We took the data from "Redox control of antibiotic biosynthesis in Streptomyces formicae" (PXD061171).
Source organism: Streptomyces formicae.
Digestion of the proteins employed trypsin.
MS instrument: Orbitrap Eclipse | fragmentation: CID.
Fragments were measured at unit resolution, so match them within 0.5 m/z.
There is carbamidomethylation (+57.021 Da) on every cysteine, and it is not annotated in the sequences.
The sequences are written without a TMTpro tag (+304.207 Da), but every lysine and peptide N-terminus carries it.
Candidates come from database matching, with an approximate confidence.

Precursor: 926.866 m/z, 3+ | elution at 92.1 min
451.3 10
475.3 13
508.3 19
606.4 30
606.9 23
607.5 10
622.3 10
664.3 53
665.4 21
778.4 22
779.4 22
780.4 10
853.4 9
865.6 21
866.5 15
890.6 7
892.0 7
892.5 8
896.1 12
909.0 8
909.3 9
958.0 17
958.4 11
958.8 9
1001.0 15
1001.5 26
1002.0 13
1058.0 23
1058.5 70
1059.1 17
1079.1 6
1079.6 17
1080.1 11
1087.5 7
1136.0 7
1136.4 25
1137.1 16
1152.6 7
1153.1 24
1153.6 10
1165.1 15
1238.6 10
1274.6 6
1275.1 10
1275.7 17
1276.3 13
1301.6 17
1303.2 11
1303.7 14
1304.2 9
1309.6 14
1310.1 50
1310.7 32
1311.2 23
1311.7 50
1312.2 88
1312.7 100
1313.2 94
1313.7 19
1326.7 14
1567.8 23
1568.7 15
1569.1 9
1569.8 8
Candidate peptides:
  GIFGVSPFETIDKDGVGK [secure, 99%]
Mods: only the fixed ones
Explained intensity: 37%
Bond coverage: 12 of 17
Species: Streptomyces formicae
Order taken from the database: G1-I2, G4-V5, F8-E9, T10-I11, G15-V16
Annotated peaks:
451.3 10 y1
475.3 13 b2
508.3 19 y2
606.4 30 y11^3 or y6^2
606.9 23 none
607.5 10 none
622.3 10 b3
664.3 53 y4
665.4 21 y4+i
778.4 22 b5
779.4 22 y5
780.4 10 y5+i
853.4 9 none
865.6 21 b6
866.5 15 none
890.6 7 none
892.0 7 none
892.5 8 none
896.1 12 none
909.0 8 none
909.3 9 y11^2
958.0 17 y12^2
958.4 11 none
958.8 9 none
1001.0 15 none
1001.5 26 y13^2
1002.0 13 none
1058.0 23 none
1058.5 70 b14^2
1059.1 17 none
1079.1 6 none
1079.6 17 y15^2
1080.1 11 none
1087.5 7 none
1136.0 7 none
1136.4 25 b16^2
1137.1 16 none
1152.6 7 none
1153.1 24 y16^2
1153.6 10 none
1165.1 15 b17^2
1238.6 10 b9
1274.6 6 none
1275.1 10 none
1275.7 17 none
1276.3 13 none
1301.6 17 none
1303.2 11 none
1303.7 14 none
1304.2 9 none
1309.6 14 none
1310.1 50 none
1310.7 32 none
1311.2 23 none
1311.7 50 none
1312.2 88 none
1312.7 100 none
1313.2 94 none
1313.7 19 none
1326.7 14 y7
1567.8 23 b12
1568.7 15 b12+i
1569.1 9 none
1569.8 8 none